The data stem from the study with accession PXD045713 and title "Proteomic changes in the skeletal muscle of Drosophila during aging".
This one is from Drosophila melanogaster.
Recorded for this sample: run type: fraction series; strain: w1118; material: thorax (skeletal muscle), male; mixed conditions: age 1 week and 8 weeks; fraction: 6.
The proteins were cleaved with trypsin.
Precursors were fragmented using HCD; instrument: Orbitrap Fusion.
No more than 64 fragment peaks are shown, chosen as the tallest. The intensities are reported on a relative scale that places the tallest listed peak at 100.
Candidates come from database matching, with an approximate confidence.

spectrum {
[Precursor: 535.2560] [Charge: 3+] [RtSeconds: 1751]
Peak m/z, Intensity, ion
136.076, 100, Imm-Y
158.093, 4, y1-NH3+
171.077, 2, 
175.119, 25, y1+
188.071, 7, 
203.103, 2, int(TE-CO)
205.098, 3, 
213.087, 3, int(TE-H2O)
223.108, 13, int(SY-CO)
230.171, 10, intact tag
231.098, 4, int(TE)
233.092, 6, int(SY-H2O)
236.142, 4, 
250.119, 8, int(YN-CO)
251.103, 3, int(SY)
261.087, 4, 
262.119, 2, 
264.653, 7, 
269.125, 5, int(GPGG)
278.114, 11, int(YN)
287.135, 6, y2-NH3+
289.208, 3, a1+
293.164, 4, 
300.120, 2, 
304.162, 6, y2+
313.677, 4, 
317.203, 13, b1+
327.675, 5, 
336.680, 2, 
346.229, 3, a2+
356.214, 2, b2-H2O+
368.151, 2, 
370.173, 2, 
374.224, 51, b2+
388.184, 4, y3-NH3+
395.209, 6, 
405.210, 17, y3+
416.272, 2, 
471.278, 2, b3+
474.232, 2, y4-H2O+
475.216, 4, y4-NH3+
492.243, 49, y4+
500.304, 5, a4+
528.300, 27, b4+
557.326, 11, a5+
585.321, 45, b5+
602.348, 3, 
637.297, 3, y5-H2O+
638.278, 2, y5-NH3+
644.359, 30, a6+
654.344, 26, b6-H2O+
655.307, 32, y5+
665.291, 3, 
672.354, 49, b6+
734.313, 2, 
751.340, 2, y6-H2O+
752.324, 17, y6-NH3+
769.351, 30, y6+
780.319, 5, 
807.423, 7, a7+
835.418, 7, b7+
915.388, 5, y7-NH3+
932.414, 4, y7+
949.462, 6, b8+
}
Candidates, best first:
#1 [TMT6plex]-SGPGGSYNYSTER (confidence 0.99)
Elemental formula: C65[13C]4H103N18[15N]O25
Calculated mass: 1602.7477 Da
Mass error: -1.0 ppm
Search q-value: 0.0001
From protein: Protein anoxia up-regulated (fau, C0HK95)
Residues: 85-97
Protein's organism: Drosophila melanogaster
Observed mass: 1602.746 Da